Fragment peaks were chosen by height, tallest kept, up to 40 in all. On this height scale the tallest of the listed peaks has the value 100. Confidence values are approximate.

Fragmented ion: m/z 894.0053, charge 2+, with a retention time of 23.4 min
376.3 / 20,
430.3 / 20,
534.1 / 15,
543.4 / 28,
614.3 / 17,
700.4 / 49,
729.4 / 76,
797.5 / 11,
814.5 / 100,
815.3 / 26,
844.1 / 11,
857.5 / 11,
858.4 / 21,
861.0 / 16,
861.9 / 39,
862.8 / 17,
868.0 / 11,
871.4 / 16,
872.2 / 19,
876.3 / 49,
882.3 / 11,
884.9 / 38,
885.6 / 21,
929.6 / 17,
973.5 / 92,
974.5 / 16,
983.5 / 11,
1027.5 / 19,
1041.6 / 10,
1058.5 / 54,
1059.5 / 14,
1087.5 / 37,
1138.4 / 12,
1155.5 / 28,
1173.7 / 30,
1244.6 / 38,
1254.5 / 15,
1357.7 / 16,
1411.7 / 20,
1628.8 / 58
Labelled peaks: 814.5: y5; 973.5: b7; 729.4: b5; 1058.5: y7; 700.4: y4; 884.9: parent-H2O++; 1244.6: y9; 1087.5: b8; 1173.7: y8; 543.4: b3; 858.4: b6; 430.3: b2; 1411.7: b11; 376.3: y1; 614.3: b4; 929.6: y6; 1357.7: y10; 974.5: b7 13C; 1059.5: y7 13C; 797.5: y5-NH3; 1041.6: y7-NH3
Putative peptide: (tmt)-SLIADEDNPNLK(tmt), very strong, 99%
Monoisotopic mass: 1785.9878 Da; Share of listed intensity explained: 64%; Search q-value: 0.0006; Source protein: Iron-sulfur cluster insertion protein ErpA (erpA, P0ACC5); Protein positions: 21-32; Precursor neutral mass: 1785.996 Da; Stretches of unproven order: S1-L2, P9-L11

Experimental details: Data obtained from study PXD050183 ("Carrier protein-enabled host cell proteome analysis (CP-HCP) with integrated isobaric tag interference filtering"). Organism(s): Escherichia coli. DH5-alpha E. coli grown in LB, lysed, trypsin-digested, TMT-labelled and multiplexed with varying carrier proteome and BSA; analysed on Orbitrap Fusion by data-dependent MS2 or SPS-MS3 with real-time search. Sample details: strain: DH5-alpha; material: cell lysate digest; medium: LB broth. The proteins were cleaved with trypsin. Fragment spectra were generated by CID and measured on Orbitrap Fusion. Fragment tolerance: 0.5 m/z.